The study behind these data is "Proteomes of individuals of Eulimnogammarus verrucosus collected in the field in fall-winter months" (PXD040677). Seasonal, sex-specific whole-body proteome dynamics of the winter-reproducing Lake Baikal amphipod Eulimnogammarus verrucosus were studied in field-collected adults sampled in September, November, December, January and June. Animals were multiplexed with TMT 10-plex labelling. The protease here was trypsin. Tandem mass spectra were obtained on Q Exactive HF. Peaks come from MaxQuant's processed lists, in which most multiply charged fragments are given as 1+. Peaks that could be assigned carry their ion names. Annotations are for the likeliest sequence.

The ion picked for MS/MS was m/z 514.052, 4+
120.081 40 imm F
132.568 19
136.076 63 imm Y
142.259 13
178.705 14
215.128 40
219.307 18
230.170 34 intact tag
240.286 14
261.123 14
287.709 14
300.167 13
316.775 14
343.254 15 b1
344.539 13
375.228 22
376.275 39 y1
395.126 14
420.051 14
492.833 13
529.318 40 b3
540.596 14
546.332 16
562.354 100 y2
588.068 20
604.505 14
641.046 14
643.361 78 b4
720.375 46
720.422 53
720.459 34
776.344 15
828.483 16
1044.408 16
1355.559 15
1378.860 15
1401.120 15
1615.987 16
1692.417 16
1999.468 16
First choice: (+229.16)-LADNLAYLQFIWK(+229.16)
Est. probability: 90%
Also possible: n/a
Molecular formula: C94[13C]8H155N19[15N]2O23
Bonds covered: 5 of 12
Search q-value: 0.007
Precursor neutral mass: 2052.179 Da